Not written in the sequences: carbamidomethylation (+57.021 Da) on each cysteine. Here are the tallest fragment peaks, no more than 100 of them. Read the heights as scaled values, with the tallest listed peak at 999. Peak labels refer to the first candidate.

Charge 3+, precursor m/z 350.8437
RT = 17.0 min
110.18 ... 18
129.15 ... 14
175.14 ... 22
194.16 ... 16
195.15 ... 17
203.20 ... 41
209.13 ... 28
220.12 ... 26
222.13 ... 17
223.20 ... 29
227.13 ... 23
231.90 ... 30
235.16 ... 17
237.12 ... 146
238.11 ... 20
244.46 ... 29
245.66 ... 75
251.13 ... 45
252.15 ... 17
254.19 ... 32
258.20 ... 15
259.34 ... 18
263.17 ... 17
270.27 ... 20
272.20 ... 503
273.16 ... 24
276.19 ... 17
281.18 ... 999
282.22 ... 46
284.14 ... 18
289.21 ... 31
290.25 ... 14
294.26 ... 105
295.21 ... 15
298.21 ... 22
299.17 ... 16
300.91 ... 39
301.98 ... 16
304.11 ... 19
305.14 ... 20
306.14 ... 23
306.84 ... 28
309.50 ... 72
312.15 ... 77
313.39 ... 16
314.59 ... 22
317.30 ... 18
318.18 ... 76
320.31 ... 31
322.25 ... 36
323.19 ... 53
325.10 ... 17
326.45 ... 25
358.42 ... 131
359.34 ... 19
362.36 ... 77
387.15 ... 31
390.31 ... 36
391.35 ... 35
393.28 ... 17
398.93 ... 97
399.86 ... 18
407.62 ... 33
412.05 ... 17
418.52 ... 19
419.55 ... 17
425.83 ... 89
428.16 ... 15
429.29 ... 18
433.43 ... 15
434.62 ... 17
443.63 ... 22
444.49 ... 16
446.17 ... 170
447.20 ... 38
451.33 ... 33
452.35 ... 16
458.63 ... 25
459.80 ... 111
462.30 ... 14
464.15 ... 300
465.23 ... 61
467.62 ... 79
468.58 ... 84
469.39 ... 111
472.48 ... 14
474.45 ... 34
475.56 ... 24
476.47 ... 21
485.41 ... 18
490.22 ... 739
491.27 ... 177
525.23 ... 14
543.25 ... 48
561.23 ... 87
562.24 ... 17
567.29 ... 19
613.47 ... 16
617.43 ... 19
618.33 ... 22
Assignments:
281.18 → y4++
490.22 → b5
272.20 → y4-H2O++
464.15 → y3
491.27 → b5 13C
446.17 → y3-H2O
237.12 → b2
358.42 → y6++
294.26 → b6++
398.93 → y7-H2O++
561.23 → y4
465.23 → y3 13C
175.14 → y1
618.33 → y5
562.24 → y4 13C
Likeliest peptide: VHVPGPECR (confidence 99%)
Chemical formula: C44H71N15O13S
Explained intensity: 58%
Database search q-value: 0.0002
Protein's organism: Homo sapiens

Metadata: In terms of species, the sample is from Homo sapiens. Sample details: strain: HEK293 Flp-In T-REx; material: cells; genotype: tetracycline-inducible BirA*-glucocorticoid receptor (wild type GR); treatment: vehicle (ethanol); time: 2 h; temperature: 37 °C (no heat shock); extract: SUMO2/3 immunoprecipitation. Digestion protease: trypsin. The measurements used LTQ Orbitrap Elite as the mass spectrometer and CID for fragmentation. Fragment m/z values are accurate only to about 0.5.